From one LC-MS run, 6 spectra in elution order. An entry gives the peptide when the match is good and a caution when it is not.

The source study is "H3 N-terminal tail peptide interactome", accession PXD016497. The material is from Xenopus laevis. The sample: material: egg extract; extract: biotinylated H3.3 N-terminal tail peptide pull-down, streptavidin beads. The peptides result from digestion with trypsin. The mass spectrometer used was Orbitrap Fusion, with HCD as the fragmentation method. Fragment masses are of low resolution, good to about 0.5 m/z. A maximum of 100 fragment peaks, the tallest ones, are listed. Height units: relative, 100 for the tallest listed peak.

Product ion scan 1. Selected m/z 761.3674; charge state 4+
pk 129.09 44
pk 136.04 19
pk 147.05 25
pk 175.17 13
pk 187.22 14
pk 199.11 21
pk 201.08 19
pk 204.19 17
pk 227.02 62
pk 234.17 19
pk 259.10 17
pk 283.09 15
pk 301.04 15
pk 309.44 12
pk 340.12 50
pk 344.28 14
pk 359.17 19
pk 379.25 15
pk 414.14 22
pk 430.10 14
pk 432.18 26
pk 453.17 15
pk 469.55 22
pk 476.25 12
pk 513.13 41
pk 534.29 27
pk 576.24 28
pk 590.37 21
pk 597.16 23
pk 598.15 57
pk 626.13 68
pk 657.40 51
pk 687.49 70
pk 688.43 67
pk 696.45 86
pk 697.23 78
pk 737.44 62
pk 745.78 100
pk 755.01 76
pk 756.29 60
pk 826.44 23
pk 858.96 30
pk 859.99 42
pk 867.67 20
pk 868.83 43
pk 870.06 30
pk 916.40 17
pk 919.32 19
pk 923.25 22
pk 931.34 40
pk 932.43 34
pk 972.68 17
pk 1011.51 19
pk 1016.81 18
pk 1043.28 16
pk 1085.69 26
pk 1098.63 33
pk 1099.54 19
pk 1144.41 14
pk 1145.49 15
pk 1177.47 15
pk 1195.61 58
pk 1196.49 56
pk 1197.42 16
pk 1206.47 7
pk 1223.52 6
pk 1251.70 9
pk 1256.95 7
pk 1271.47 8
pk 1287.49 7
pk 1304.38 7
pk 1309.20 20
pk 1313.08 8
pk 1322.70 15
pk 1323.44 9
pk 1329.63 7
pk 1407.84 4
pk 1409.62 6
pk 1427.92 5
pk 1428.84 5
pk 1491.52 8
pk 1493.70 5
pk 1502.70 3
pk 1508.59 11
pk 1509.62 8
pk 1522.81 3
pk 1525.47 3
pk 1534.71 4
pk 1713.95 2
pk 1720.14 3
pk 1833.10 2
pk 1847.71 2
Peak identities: y_1 = 147.05, y_2 = 204.19, y_5 = 513.13, y_6 = 626.13, y_8 = 826.44, y_10 = 1011.51, y_11 = 1098.63, y_12 = 1195.61, y_15 = 1534.71, b_2 = 259.10, b_7 = 923.25, b_10 = 1223.52, b_11 = 1322.70, b_12 = 1409.62, b_13 = 1508.59, b_13^2+ = 755.01, b_15^2+ = 867.67, b_16 = 1847.71, b_18^2+ = 1016.81, y_1-H2O = 129.09, y_3-H2O = 301.04, y_12-H2O = 1177.47, b_10-NH3 = 1206.47, b_11-H2O = 1304.38, b_13-NH3 = 1491.52, b_15-H2O^2+ = 858.96, y_22^3+ or b_13-H2O^2+ = 745.78, y_11 M+1 = 1099.54, b_13 M+1 = 1509.62
Proposed peptides:
* Q(+0.98)EHQRENGQDVSVPELPSGQTVIGHDGK [possible]
* QEHQREN(+0.98)GQDVSVPELPSGQTVIGHDGK [possible]
Localization is not certain.

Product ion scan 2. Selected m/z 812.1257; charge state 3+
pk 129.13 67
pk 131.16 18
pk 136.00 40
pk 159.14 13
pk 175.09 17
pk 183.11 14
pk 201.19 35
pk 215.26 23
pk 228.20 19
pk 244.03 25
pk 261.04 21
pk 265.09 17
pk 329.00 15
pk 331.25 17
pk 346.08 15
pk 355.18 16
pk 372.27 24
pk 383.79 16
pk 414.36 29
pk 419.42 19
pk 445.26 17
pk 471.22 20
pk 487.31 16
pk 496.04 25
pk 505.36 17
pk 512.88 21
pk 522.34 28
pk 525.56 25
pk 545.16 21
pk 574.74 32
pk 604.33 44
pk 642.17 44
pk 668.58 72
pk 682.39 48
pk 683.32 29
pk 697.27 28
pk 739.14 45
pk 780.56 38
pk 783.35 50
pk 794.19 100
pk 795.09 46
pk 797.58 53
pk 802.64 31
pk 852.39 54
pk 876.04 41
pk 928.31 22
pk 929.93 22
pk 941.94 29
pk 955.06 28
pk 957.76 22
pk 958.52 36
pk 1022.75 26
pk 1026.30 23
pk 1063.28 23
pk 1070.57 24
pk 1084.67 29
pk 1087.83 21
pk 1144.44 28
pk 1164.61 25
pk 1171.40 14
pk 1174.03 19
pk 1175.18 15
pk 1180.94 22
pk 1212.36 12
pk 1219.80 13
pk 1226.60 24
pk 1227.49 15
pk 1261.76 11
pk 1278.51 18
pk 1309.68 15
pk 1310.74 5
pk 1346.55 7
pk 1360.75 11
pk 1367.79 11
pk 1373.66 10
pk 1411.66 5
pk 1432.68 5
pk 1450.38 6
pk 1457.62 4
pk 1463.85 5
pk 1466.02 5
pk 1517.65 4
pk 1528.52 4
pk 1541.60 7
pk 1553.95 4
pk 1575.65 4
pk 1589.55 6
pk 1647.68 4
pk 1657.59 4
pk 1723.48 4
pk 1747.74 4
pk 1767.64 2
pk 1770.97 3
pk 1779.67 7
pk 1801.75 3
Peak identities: y_2 = 261.04, y_2^2+ = 131.16, y_4 = 445.26, y_11 = 1070.57, y_12^2+ = 604.33, b_4^2+ = 228.20, b_7 = 797.58, b_11 = 1226.60, b_12^2+ = 682.39, b_13^2+ = 739.14, b_15^2+ = 852.39, b_22^2+ = 1144.44, y_1-H2O = 129.13, y_2-NH3 = 244.03, b_12-NH3 = 1346.55, y_10 or b_18-H2O^2+ = 957.76, b_11 M+1 = 1227.49
Proposed peptides:
* LGQRTIQVENSHIILTGAGALNK selected as M+1 [confident]
Mods: none

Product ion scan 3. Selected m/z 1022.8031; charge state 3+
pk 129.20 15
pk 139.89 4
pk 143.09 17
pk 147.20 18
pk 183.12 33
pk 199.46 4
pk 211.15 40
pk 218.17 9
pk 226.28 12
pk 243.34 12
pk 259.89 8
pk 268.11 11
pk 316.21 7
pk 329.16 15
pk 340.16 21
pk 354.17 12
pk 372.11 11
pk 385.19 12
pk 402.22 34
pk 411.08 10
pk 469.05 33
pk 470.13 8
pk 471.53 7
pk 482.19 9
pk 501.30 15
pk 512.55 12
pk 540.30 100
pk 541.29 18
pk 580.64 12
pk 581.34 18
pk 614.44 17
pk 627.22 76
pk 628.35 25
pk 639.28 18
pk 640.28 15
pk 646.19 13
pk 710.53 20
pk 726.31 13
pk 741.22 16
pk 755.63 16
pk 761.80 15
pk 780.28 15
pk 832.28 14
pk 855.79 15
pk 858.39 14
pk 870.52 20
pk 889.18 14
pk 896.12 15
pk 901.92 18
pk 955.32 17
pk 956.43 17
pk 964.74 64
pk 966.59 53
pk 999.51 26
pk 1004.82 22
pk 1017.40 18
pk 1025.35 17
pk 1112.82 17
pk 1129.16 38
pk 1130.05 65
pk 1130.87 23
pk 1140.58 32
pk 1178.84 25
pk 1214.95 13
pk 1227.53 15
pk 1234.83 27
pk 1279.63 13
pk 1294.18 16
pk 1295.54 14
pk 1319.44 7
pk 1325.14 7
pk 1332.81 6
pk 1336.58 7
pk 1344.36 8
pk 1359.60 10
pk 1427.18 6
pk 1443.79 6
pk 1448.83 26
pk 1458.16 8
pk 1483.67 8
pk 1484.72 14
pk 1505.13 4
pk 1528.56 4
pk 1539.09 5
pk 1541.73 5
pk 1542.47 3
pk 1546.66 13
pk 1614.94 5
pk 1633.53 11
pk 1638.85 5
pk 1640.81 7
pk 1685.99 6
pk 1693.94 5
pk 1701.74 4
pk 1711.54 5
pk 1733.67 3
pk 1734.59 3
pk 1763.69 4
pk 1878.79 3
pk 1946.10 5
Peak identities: y_1 = 147.20, y_4 = 402.22, y_6 = 627.22, y_7 = 755.63, y_14 = 1484.72, y_16 = 1638.85, y_17^2+ = 855.79, y_23^2+ = 1129.16, y_24^2+ = 1178.84, y_25^2+ = 1214.95, y_29^2+ = 1448.83, b_3 = 268.11, b_6 = 639.28, b_7 = 710.53, y_4-NH3 = 385.19, y_15-H3PO4 = 1483.67, y_19-NH3 = 1878.79, b_21-H2O^2+ = 964.74, b_28-H3PO4^2+ = 1332.81, a_2 = 143.09, a_5 = 482.19, y_30-H3PO4^3+ or y_29^3+ = 966.59, y_6 M+1 = 628.35
Proposed peptides:
* AVPIEEAVSSSTGEAGPSCSSS(+79.97)PTKPQPASK [possible]
* AVPIEEAVSSSTGEAGPSCSS(+79.97)SPTKPQPASK [unlikely]
* AVPIEEAVSSSTGEAGPS(+79.97)CSSSPTKPQPASK [unlikely]
* AVPIEEAVSSSTGEAGPSCSSSPT(+79.97)KPQPASK [unlikely]
Localization is not certain.

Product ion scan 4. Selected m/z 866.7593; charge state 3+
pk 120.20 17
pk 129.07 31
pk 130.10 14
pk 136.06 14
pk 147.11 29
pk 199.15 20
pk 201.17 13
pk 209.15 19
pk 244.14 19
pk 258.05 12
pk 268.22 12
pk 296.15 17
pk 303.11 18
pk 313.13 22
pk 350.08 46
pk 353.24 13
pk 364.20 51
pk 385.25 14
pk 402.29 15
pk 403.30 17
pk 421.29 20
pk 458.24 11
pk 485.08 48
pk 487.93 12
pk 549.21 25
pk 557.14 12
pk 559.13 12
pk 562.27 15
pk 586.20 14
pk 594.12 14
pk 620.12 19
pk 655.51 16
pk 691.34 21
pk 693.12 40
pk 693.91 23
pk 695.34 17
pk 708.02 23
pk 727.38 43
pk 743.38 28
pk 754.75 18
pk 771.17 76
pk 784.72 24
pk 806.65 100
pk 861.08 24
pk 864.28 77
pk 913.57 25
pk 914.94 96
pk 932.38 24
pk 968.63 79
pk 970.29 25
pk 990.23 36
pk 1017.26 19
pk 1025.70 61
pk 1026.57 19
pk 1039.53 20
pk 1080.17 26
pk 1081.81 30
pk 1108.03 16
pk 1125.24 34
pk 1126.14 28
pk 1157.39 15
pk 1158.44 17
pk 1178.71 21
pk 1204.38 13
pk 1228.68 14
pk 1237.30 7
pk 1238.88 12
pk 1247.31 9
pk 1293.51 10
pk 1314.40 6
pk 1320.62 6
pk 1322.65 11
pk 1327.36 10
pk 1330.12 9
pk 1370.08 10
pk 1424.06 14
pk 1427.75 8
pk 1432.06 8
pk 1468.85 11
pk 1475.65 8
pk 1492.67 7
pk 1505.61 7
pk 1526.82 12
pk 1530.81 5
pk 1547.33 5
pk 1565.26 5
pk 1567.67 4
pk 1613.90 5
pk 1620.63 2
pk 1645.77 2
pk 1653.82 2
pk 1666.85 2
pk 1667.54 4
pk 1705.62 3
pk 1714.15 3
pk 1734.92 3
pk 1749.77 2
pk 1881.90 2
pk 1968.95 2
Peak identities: y_1 = 147.11, y_2 = 303.11, y_3 = 402.29, y_6 = 727.38, y_6^2+ = 364.20, y_9 = 968.63, y_10 = 1081.81, y_11 = 1228.68, y_12^2+ = 693.12, y_15^2+ = 806.65, y_16^2+ = 864.28, y_17^2+ = 914.94, y_18^2+ = 990.23, y_19^2+ = 1025.70, y_21^2+ = 1125.24, b_3 = 350.08, b_4 = 421.29, b_5 = 549.21, b_6 = 620.12, b_19 = 1968.95, y_1-H2O = 129.07, y_3-NH3 = 385.25, y_23-H2O^2+ = 1247.31, b_9-NH3 = 970.29, y_14^2+ or b_7 = 771.17, precursor-H2O^3+ = 861.08, immonium F = 120.20
Proposed peptides:
* SDFAQAC(+47.98)TDAGVRFIGPSPEVVRK [probable]
Mods: trioxidation on C7

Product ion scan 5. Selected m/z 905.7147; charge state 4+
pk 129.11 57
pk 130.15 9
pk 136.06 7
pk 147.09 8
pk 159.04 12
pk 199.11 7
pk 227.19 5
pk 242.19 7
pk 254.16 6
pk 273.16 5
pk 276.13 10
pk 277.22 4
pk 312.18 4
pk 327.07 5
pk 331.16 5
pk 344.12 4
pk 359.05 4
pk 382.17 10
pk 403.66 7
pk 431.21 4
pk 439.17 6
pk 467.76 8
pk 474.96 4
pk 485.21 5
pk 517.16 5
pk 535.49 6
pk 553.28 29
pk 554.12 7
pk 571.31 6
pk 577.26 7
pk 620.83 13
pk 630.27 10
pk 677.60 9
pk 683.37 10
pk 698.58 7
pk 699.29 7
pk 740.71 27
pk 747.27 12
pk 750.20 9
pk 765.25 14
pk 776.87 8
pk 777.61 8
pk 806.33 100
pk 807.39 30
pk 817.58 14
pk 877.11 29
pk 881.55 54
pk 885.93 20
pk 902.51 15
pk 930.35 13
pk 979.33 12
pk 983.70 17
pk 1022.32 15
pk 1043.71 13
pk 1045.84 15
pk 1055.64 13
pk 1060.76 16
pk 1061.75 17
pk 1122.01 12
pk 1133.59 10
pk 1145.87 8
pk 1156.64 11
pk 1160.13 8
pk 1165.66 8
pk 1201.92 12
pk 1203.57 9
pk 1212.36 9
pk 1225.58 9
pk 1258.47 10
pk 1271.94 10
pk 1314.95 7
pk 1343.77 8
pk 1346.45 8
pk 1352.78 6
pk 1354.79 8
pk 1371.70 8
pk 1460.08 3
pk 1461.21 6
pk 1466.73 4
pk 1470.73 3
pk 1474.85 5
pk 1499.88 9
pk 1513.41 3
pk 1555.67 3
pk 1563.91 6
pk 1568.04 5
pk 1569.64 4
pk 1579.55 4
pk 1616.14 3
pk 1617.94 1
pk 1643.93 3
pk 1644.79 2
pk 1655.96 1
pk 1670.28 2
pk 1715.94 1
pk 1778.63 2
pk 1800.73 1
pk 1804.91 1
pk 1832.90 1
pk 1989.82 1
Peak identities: y_3 = 359.05, y_5 = 553.28, y_8 = 806.33, y_8^2+ = 403.66, y_9^2+ = 467.76, y_22^2+ = 1225.58, b_2 = 159.04, b_3 = 273.16, b_4 = 344.12, b_9 = 930.35, b_10 = 1043.71, b_12 = 1258.47, b_12^2+ = 630.27, b_13 = 1371.70, b_14 = 1499.88, y_4-NH3 = 439.17, y_27-H3PO4^2+ = 1461.21, b_7-NH3 = 699.29, b_13-NH3 = 1354.79, b_19-H3PO4^2+ = 1022.32, b_22-H3PO4^3+ = 776.87, y_14^2+ or b_20-H2O^3+ = 740.71, b_8 or y_22^3+ = 817.58, a_9 or y_25-H3PO4^3+ = 902.51, b_29^3+ or b_30-H3PO4^3+ = 1055.64, precursor-H3PO4^4+ = 881.55, y_5 M+1 = 554.12, y_8 M+1 = 807.39
Proposed peptides:
* TGNAEKDTILQSIKPEFTS(+79.97)PTSLFKPGVPPPSR [likely]
* TGNAEKDTILQSIKPEFT(+79.97)SPTSLFKPGVPPPSR [unlikely]
Localization is not certain.

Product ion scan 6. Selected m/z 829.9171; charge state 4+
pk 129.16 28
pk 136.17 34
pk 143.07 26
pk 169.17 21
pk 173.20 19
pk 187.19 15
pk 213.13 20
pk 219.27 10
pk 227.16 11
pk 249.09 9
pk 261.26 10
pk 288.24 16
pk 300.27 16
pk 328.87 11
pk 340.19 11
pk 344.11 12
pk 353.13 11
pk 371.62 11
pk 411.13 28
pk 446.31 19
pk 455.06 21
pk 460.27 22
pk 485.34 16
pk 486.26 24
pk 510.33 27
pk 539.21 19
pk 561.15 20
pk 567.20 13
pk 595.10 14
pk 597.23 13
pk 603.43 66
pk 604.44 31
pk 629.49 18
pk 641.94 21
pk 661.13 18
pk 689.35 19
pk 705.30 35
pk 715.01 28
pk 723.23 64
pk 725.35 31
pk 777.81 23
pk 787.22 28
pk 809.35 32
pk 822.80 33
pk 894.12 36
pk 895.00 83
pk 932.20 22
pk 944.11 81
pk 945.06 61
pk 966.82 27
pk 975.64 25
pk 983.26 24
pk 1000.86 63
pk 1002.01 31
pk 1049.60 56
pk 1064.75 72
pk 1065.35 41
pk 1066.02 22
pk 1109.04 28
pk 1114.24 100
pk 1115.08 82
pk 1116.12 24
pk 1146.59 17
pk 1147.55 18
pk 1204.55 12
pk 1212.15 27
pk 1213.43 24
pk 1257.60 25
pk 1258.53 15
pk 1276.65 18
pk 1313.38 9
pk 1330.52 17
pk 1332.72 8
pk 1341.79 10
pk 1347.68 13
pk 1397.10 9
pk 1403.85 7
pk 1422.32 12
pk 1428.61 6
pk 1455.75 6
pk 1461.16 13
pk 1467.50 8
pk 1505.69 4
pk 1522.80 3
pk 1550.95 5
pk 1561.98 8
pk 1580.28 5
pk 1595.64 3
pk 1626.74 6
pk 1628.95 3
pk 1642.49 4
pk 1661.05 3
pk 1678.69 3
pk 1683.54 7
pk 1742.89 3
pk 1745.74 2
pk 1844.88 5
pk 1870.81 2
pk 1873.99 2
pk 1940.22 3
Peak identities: y_3 = 485.34, y_8^2+ = 567.20, y_10^2+ = 705.30, y_14^2+ = 944.11, y_15^2+ = 1000.86, y_16^2+ = 1064.75, y_17^2+ = 1114.24, y_19^2+ = 1212.15, y_23^2+ = 1403.85, y_24^2+ = 1461.16, y_26^3+ = 1049.60, b_5 = 510.33, a_2 = 143.07, a_6 = 597.23, immonium Y = 136.17
Proposed peptides:
* AVPQNDGPNPVVQIVYSEKFRDVYDYFR selected as M+1 [probable]
Mods: none